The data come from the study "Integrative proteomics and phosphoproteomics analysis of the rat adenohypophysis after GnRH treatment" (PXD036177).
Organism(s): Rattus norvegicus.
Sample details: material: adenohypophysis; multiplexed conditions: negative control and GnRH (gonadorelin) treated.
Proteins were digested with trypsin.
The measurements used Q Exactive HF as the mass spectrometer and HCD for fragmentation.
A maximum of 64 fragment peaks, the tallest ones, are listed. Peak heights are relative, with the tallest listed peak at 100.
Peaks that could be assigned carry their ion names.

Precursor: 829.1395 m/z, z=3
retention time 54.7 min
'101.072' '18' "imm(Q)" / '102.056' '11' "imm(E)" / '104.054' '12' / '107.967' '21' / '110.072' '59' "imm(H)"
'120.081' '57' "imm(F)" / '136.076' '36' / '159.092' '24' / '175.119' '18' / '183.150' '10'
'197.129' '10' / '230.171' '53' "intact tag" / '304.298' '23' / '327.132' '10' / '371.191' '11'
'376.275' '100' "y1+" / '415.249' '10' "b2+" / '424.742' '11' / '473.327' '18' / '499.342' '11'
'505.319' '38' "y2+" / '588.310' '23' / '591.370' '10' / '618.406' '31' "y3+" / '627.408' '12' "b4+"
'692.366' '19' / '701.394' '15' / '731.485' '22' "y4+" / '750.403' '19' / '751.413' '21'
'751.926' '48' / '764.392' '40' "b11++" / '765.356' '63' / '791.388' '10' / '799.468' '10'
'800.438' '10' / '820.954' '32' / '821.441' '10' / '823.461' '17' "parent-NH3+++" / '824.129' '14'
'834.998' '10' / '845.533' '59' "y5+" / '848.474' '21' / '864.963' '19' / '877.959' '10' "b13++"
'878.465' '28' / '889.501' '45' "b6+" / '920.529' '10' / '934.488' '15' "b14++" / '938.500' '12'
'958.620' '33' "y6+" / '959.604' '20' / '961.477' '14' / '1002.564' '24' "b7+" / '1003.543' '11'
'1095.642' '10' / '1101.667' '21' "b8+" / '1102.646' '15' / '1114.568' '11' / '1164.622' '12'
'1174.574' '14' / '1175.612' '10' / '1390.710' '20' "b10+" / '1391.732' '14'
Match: [+229.1629]-GQVLFDLVC[+57.0215]EHLNLLEK[+229.1629] [high]
Modifications: a TMT 6/10/11-plex tag on the N-terminus, carbamidomethylation on C9 and a TMT 6/10/11-plex tag on K17
Molecular formula: C107[13C]8H187N25[15N]2O31S
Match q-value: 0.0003
Source protein: Band 4.1-like protein 1 (Epb41l1, Q9WTP0)
Measured neutral mass: 2484.397 Da
Residues whose order the peaks leave open: G1-Q2, V3-L4, F5-D6, C9-E10